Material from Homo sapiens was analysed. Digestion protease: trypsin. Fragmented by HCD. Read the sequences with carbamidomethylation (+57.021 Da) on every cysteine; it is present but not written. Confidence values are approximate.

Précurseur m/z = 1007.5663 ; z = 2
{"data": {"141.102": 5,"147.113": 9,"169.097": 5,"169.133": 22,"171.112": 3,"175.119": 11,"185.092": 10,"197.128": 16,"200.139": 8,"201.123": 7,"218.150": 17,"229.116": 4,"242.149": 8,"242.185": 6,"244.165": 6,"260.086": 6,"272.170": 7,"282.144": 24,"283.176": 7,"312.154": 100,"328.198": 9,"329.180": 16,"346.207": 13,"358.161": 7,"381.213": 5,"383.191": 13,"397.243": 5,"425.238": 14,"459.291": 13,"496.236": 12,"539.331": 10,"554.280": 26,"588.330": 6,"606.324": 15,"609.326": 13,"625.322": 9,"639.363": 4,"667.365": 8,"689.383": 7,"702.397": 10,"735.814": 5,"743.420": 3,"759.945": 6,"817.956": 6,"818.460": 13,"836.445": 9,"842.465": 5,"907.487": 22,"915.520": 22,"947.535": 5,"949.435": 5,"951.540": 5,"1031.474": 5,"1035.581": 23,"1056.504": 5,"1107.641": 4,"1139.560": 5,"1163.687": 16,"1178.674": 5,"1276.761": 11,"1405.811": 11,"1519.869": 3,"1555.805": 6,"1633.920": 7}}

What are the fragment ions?
AP-CO internal: 141.102
y1: 147.113
AP internal: 169.097
PV-CO internal: 169.133
b2: 185.092
PV internal: 197.128
y2-H2O: 200.139
y2-NH3: 201.123
y2: 218.150
DL internal: 229.116
LQ internal: 242.149
LK internal: 242.185
b3: 282.144
PVD internal: 312.154
y3-H2O: 328.198
y3-NH3: 329.180
y3: 346.207
DLE internal: 358.161
b4: 381.213
APVD internal: 383.191
PVDL internal: 425.238
y4: 459.291
b5: 496.236
PVDLE internal: 554.280
y5: 588.330
b6: 609.326
PVDLEL internal: 667.365
y6: 689.383
y13(2+): 759.945
y7: 836.445
y8: 907.487
y16(2+): 915.520
y9: 1035.581
b10: 1107.641
y10: 1163.687
b11: 1178.674
y11: 1276.761
y12: 1405.811
y14: 1633.920

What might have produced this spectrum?
(ac)-AAPVDLELKKAFTELQAK, confident, 99%

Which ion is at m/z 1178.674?
Peak at m/z 1178.674, assigned b11: the first 11 residues (AAPVDLELKKA), charge 1+.